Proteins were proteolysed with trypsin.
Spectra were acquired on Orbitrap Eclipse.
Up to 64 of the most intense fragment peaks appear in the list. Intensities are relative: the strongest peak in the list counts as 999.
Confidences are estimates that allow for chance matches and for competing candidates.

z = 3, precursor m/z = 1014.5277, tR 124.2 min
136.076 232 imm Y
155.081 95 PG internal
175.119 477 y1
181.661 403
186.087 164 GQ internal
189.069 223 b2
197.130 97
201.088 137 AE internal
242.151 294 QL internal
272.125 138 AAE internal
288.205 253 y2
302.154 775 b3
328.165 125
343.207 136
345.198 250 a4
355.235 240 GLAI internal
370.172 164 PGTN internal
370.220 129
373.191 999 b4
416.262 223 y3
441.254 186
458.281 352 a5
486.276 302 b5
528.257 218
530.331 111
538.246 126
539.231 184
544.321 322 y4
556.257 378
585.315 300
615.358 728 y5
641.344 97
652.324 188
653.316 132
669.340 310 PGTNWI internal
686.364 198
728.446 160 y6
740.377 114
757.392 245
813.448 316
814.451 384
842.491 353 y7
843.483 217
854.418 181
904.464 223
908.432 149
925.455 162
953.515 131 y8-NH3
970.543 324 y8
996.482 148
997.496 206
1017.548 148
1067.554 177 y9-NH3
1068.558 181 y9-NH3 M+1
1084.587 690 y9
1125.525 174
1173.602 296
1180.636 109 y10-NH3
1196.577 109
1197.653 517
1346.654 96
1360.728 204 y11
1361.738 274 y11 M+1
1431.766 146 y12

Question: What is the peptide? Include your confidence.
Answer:
1) MGLAIPGTNWIGQAAEAYLNQNIAQQLR: near certain

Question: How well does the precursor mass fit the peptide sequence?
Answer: Error +2.0 ppm vs. calculated m/z 1014.5257.

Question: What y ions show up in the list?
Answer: y1, y2, y3, y4, y5, y6, y7, y8, y9, y11 and y12.